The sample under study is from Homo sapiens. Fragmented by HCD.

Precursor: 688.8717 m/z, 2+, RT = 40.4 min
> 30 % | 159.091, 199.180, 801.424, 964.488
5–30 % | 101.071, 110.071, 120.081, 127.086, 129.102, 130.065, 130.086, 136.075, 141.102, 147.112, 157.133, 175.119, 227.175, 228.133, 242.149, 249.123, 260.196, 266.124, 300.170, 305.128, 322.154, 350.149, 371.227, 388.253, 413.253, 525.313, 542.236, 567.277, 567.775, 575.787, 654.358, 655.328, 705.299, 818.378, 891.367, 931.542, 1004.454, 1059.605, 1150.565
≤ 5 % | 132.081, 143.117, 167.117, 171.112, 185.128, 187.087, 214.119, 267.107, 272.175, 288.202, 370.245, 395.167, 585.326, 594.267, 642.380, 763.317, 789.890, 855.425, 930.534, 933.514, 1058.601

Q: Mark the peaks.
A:
y(1): 147.112
y(2): 260.196
y(3): 388.253
y(4): 525.313
y(5): 654.358
y(6): 801.424
y(7): 964.488
y(8): 1150.565
y(8)++: 575.787
b(2): 227.175
b(3): 413.253
y(1)-H2O: 129.102
y(1)-NH3: 130.086
y(3)-H2O: 370.245
y(3)-NH3: 371.227
y(8)-NH3++: 567.277
a(2): 199.180
QL internal: 242.149
HQ internal: 266.124
EH internal: 267.107
LW-CO internal: 272.175
LW internal: 300.170
WY-CO internal: 322.154
WY internal: 350.149
EHQ internal: 395.167
FEHQ internal: 542.236
imm(Q): 101.071
imm(H): 110.071
imm(F): 120.081
imm(Y): 136.075
imm(W): 159.091
y(8)-NH3++ isotope: 567.775

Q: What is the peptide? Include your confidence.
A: ILWYFEHQLK (prob. 99%)

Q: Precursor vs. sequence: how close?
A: Using the theoretical m/z of 688.8717, one obtains an error of 0.0 ppm.

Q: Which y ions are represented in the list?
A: y1, y2, y3, y4, y5, y6, y7 and y8.